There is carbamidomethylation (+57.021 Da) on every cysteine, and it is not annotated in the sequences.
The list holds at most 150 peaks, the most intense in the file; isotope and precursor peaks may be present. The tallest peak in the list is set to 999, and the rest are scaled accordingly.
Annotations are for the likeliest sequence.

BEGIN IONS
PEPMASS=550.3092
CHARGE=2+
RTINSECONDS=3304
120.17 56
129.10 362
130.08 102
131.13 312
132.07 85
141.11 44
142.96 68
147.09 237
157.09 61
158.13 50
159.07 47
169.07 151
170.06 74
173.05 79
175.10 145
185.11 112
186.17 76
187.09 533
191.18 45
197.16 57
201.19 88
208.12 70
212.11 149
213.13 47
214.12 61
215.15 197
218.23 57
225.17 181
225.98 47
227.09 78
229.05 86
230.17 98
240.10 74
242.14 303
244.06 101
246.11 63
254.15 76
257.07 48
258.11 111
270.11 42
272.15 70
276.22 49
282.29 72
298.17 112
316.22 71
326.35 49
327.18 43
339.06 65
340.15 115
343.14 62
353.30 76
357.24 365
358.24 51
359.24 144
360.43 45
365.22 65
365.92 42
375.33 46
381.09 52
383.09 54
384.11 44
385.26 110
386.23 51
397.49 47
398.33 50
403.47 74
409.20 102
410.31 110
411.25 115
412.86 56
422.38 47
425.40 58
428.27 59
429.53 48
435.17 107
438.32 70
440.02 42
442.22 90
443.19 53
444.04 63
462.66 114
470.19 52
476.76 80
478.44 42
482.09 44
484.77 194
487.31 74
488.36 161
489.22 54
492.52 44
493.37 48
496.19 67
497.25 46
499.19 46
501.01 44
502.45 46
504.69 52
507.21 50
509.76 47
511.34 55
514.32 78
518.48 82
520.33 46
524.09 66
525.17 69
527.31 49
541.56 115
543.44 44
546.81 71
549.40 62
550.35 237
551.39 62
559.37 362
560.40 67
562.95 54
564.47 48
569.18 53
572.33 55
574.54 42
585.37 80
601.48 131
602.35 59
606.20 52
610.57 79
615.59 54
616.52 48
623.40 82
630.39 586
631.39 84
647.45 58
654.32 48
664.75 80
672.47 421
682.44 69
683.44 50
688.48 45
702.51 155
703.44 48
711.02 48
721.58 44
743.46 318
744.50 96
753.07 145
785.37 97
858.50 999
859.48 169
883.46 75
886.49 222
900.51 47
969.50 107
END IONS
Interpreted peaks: 175.10 is y1, 359.24 is y3, 488.36 is y4, 559.37 is y5, 630.39 is y6, 743.46 is y7, 858.50 is y8, 242.14 is b2, 357.24 is b3, 157.09 is y1-H2O, 969.50 is y9-NH3, 225.17 is b2-NH3, 340.15 is b3-NH3, 442.22 is a4, 541.56 is parent-H2O++, 358.24 is b3 M+1, 360.43 is y3 M+1, 489.22 is y4 M+1, 560.40 is y5 M+1, 631.39 is y6 M+1, 744.50 is y7 M+1, 859.48 is y8 M+1
Suggested sequence: LQDLAAEALR [99%]
Precursor mass error: +0.5 ppm; Matched intensity: 30%; Backbone bonds with an ion: 7 of 9; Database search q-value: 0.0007

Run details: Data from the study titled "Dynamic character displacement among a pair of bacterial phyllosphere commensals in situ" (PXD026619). Species listed for the study: Rhizobium sp. Leaf68 and Sphingomonas sp. Leaf257. Protein cleavage by trypsin. Tandem mass spectra were obtained on Orbitrap Fusion by means of HCD fragmentation. Fragment m/z values are accurate only to about 0.5.